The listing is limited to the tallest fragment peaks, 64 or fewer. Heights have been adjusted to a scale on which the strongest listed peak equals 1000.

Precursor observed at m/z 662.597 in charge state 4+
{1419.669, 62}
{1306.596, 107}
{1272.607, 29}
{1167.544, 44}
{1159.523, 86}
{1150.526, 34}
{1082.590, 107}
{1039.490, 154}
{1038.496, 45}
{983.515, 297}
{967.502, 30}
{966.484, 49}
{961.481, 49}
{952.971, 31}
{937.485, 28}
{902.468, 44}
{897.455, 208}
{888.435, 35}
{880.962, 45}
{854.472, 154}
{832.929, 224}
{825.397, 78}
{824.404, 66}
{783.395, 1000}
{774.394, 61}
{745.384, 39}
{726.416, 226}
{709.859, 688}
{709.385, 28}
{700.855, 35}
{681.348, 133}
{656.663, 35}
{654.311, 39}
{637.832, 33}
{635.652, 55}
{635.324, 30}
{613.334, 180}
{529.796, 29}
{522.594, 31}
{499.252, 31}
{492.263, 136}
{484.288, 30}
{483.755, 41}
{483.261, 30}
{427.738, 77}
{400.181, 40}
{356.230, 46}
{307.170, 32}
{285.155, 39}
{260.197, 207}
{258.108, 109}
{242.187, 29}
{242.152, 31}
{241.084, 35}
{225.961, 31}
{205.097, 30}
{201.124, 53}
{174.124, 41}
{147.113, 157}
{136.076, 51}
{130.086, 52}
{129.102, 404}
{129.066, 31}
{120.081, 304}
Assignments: 147.113: y1 | 260.197: y2 | 529.796: y9++ | 637.832: y11++ | 681.348: y12++ | 709.859: y13++ | 783.395: y14++ | 522.594: y14+++ | 832.929: y15++ | 897.455: y16++ | 961.481: y17++ | 356.230: b3 | 484.288: b4 | 613.334: b5 | 307.170: b5++ | 726.416: b6 | 854.472: b7 | 427.738: b7++ | 983.515: b8 | 492.263: b8++ | 1082.590: b9 | 129.102: y1-H2O | 130.086: y1-NH3 | 242.187: y2-H2O | 700.855: y13-H2O++ | 774.394: y14-H2O++ | 888.435: y16-H2O++ | 952.971: y17-NH3++ | 709.385: b6-NH3 | 966.484: b8-NH3 | 483.261: b8-H2O++ | 483.755: b8-NH3++ | 635.324: b11-NH3++ | 201.124: internal-VT | 205.097: internal-FG | 242.152: internal-LQ | 258.108: internal-QE | 499.252: internal-QQEL | 120.081: imm(F)
Rank 1: KVQQELQEVFGSSERPVTTEDLK
Est. probability: 0.99
Mods: none
Formula: C114H187N31O41
Explained intensity: 81%
Bonds covered: 13 of 22
Residues the ladder does not order: K1-Q3, S13-E14, R15-D21

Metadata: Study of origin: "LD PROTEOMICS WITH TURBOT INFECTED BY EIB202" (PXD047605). Source species: Scophthalmus maximus. Sample conditions: material: liver lipid droplets; time: 48 hours post-injection; treatment: PBS injection (control). Digested with trypsin. Fragmentation by HCD; spectra measured on Q Exactive HF.